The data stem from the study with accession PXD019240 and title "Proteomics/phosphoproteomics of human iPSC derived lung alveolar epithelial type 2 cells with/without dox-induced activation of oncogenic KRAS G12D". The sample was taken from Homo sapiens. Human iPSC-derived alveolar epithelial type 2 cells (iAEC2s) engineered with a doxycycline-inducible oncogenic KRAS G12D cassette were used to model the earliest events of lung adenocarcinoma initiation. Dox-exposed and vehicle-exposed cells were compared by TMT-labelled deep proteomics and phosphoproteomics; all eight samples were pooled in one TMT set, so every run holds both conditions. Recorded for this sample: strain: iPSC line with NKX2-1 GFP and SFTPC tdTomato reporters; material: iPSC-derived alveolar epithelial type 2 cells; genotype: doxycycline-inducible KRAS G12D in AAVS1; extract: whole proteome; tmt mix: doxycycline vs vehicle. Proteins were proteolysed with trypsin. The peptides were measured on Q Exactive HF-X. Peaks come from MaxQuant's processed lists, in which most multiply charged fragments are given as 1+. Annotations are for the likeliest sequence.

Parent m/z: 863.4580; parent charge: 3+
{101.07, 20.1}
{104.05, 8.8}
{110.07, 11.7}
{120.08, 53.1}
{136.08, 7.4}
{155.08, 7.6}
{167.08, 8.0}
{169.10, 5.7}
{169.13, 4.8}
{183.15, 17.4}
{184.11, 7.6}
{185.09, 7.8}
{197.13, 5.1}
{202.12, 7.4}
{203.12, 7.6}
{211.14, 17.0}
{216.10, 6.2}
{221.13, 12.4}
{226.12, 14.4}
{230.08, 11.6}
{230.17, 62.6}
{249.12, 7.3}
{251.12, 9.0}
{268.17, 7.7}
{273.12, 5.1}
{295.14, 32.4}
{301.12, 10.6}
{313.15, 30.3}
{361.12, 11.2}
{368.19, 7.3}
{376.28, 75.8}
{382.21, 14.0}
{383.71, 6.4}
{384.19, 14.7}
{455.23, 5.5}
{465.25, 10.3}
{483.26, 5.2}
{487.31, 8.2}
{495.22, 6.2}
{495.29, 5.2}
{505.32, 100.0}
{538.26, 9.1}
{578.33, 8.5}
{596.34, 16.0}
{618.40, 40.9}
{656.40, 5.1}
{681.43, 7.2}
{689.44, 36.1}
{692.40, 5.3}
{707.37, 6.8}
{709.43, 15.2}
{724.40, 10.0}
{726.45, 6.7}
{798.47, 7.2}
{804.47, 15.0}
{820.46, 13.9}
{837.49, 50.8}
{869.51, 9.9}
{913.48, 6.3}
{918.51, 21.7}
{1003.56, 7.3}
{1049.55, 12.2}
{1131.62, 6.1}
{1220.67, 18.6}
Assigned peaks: 376.28 = y1 +K[TMT6plex] | 505.32 = y2 +E | 618.40 = y3 +I | 689.44 = y4 +A | 804.47 = y5 +D | 918.51 = y6 +N | 1049.55 = y7 +M | 211.14 = b2 +LP | 495.29 = b5 +IGN | 596.34 = b6 +T | 709.43 = b7 +I | 837.49 = b8 +Q | 1220.67 = b12 | 487.31 = y2-H2O | 578.33 = b6-H2O | 692.40 = b7-NH3 | 820.46 = b8-NH3 | 1003.56 = b10-H2O | 1131.62 = b11-H2O | 183.15 = a2 | 681.43 = a7 | 167.08 = int(PS-H2O) | 185.09 = int(PS) | 216.10 = int(NT) | 221.13 = int(TF-CO) | 226.12 = int(QP) | 230.08 = int(ND) | 249.12 = int(TF) | 268.17 = int(PIG) | 273.12 = int(GNT) | 295.14 = int(QPS-H2O) | 301.12 = int(NDA) | 313.15 = int(QPS) | 361.12 = int(MND) | 382.21 = int(PIGN) | 384.19 = int(PSQA) | 455.23 = int(PSQAA) | 483.26 = int(PIGNT) | 101.07 = Q immonium | 104.05 = M immonium | 120.08 = F immonium | 230.17 = intact tag
Candidate peptides:
#1 LPIGNTIQPSQAATFMNDAIEK[TMT6plex]: 0.99
Modifications: a TMT 6/10/11-plex tag on K22
Calculated mass: 2587.3519 Da
Bond coverage: 13 of 21
Protein: U4/U6 small nuclear ribonucleoprotein Prp3 (PRPF3, O43395)
Precursor neutral mass: 2587.352 Da